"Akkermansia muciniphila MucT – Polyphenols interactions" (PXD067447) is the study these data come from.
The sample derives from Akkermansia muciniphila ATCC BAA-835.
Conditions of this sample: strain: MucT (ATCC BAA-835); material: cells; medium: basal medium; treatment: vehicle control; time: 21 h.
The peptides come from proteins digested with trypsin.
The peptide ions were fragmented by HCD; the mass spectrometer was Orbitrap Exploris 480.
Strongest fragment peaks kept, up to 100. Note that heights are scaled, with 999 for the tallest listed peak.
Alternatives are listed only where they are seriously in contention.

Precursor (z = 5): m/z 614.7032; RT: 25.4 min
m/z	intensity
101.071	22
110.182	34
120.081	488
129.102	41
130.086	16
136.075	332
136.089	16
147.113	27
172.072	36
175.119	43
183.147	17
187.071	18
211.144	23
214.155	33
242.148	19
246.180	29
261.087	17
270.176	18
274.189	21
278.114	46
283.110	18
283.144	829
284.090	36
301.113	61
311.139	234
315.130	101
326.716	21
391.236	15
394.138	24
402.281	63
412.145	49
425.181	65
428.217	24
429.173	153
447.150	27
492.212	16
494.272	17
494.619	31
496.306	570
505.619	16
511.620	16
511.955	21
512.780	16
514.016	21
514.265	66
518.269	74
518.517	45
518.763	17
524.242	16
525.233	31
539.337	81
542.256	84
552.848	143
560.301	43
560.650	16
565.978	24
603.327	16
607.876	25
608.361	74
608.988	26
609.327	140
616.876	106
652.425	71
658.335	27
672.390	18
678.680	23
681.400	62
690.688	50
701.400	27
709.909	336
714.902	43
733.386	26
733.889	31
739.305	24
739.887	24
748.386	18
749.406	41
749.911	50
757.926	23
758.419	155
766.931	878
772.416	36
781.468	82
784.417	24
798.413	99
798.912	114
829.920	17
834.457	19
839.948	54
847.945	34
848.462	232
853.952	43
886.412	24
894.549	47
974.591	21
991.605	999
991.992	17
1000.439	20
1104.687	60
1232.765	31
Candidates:
* GNQRVTDDNPEGKYQTLEKYGTDLTAR | 0.90
Mods: none; Formula: C129H205N39O48; Theoretical neutral mass: 3068.4799 Da; Matched intensity: 8%; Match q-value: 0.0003; Taxon: Akkermansia muciniphila; Observed mass: 3068.480 Da; Residues the ladder does not order: G1-N2, Q3-D8, E11-K13, Q15-E18, K19-Y20, G21-A26
Fragment ions: 175.119 -> y(1), 733.386 -> y(7), 512.780 -> y(9)^2, 748.386 -> y(13)^2, 829.920 -> y(14)^2, 658.335 -> y(17)^3, 690.688 -> y(18)^3, 172.072 -> b(2), 886.412 -> b(8), 1000.439 -> b(9), 739.887 -> y(13)-17^2, 492.212 -> b(9)-17^2, 101.071 -> immonium Q, 136.075 -> immonium Y
Probable co-eluting peptide: FYNGEQIPLELHKVR (3+), giving 274.189 -> y(2), 311.139 -> b(2), 402.281 -> y(3), 425.181 -> b(3), 539.337 -> y(4), 652.425 -> y(5), 739.305 -> b(6), 781.468 -> y(6), 894.549 -> y(7), 991.605 -> y(8), 1104.687 -> y(9)